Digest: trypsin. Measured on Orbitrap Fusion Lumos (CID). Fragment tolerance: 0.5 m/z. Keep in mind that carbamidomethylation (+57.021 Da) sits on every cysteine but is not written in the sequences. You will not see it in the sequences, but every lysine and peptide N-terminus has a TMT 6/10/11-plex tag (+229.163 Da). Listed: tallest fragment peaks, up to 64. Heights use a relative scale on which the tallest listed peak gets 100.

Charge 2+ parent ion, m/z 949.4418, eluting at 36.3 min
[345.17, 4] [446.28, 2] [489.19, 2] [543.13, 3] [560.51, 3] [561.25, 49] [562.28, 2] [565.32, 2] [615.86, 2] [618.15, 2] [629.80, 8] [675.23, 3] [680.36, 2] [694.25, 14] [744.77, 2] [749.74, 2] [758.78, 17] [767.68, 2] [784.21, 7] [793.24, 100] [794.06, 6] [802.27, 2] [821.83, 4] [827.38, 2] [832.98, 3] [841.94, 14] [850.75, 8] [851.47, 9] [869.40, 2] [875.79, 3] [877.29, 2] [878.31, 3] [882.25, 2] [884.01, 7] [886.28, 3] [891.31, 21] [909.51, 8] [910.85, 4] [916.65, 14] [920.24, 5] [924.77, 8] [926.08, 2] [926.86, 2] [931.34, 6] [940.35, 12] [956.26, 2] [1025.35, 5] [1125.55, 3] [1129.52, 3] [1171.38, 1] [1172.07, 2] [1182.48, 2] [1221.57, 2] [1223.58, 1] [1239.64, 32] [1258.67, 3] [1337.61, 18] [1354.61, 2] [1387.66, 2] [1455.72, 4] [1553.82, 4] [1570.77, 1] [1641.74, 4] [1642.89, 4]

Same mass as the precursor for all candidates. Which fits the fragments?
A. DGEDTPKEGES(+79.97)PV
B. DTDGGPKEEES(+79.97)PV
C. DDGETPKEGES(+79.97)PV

B

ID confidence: 99%
Annotated peaks:
345.17: b1
543.13: b3-H2O
561.25: b3
562.28: b3 iso1
618.15: b4
675.23: b5
694.25: b9++
758.78: b10++
793.24: b11-H3PO4++
841.94: b12-H3PO4++
891.31: b12++
940.35: precursor-H2O++
1125.55: y8-H3PO4
1129.52: b7
1182.48: y9-H3PO4
1239.64: y10-H3PO4
1258.67: b8
1337.61: y10
1354.61: y11-H3PO4
1387.66: b9
1455.72: y12-H3PO4
1553.82: y12